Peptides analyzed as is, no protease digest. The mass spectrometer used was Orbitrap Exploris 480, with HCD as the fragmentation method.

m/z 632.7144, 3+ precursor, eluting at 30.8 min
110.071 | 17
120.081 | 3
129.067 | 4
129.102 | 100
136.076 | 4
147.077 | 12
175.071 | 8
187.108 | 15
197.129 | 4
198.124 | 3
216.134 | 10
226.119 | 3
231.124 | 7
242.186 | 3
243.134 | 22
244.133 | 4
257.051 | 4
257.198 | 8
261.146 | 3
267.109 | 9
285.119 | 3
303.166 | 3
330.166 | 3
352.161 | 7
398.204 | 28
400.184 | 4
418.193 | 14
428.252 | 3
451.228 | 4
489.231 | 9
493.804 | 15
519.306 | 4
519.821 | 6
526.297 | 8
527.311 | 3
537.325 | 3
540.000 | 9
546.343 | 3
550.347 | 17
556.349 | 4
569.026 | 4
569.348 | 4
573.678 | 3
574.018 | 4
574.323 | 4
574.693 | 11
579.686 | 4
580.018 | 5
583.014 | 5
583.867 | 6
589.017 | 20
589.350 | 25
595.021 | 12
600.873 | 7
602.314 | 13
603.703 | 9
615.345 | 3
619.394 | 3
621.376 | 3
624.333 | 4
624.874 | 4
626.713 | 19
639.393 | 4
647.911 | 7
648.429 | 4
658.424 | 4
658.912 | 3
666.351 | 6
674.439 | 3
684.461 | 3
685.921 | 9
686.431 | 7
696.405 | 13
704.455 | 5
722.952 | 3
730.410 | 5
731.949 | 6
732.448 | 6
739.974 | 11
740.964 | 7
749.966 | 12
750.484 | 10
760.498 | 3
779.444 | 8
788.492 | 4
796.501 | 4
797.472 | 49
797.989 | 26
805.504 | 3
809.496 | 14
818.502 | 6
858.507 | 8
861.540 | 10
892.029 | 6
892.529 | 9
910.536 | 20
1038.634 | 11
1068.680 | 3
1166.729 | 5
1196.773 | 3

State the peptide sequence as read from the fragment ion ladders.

Precursor at m/z 632.7144 and 3+, hence neutral mass 1895.121 Da.

From the C-terminus, the y series, with water plus one proton (19.018) as its origin:
y2 261.146: +242.128 = maybe E + L/I, or K + N; order not shown
y3 398.204: +137.058 = H
y4 526.297: +128.093 = K
y6 696.405: +170.108 = maybe A + V, or G + L/I; order not shown
y8 910.536: +214.131 = maybe L/I + T; order not shown
y9 1038.634: +128.098 = K
y10 1166.729: +128.095 = K
Step from the last y ion to MH+: 729.40 = a stretch of undetermined residues

b series, N-terminal end first, starting from the mass of a proton (1.007):
b2 175.071: +174.064 = maybe A + C, or S + S; order not shown
b3 303.166: +128.095 = K
b4 418.193: +115.027 = D
b5 489.231: +71.038 = A
b6 602.314: +113.083 = L/I
b7 730.410: +128.096 = K
b8 858.507: +128.097 = K

From these steps alone: [174.064 Da]KDALKKK[214.131 Da][170.108 Da]KH[242.128 Da]. L stands for leucine or isoleucine, which have the same mass.

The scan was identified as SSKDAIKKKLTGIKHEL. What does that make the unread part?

SS accounts for the 174.064 gap (calc. 174.064).
LT accounts for the 214.131 gap (calc. 214.132).
GI accounts for the 170.108 gap (calc. 170.106).
EL accounts for the 242.128 gap (calc. 242.127).
Its calculated mass is 1895.120 Da, and the precursor gives 1895.121.

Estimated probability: 0.99
Fragment ions:
398.20,y3
243.13,y2-H2O
910.54,y8
626.71,precursor-H2O^3
550.35,b10^2
110.07,immonium H
493.80,b9^2
809.50,b15-H2O^2
418.19,b4
696.41,y6
602.31,b6
749.97,b14^2
147.08,a2
739.97,y13^2
574.69,y15^3
1038.63,y9
861.54,y15^2
216.13,int. SK
892.53,y8-H2O
267.11,int. HE
685.92,b13^2
489.23,b5
603.70,y16^3
175.07,b2
526.30,y4
858.51,b8
257.20,int. KK
779.44,y7-H2O
600.87,b11^2
647.91,y11^2
740.96,b14-H2O^2
583.87,y10^2
519.82,y9^2
818.50,b15^2
730.41,b7
1166.73,y10
704.46,y12^2
574.32,a6
788.49,y14-H2O^2
400.18,b4-H2O
261.15,y2
198.12,int. SK-H2O
428.25,int. KDAI
242.19,int. IK
621.38,y5-H2O
303.17,b3